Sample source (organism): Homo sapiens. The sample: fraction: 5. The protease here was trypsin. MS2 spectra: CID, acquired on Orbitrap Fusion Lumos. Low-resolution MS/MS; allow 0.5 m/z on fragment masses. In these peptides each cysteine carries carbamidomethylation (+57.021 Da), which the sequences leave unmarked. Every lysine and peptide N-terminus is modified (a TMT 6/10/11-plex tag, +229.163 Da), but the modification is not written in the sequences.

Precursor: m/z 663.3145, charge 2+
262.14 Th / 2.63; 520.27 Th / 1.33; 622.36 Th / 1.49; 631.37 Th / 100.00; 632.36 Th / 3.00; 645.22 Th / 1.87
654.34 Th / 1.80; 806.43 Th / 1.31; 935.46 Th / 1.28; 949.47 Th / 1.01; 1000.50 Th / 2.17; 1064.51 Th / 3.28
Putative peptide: M[Oxidation]TQAEEESR, 0.99
Modifications: oxidation on M1
Chemical formula: C49[13C]4H89N14[15N]O22S
Monoisotopic mass: 1324.6132 Da
Precursor mass error: +1.0 ppm
Explained intensity: 91%
Cleavages seen: 4 of 8
From protein: RNA polymerase II elongation factor ELL2 (ELL2, O00472)
Location: 138-146
Observed mass: 1324.614 Da
Annotation: y2 = 262.14; y4 = 520.27; y8 = 949.47; b5 = 806.43; b6 = 935.46; b7 = 1064.51; y5-H2O = 631.37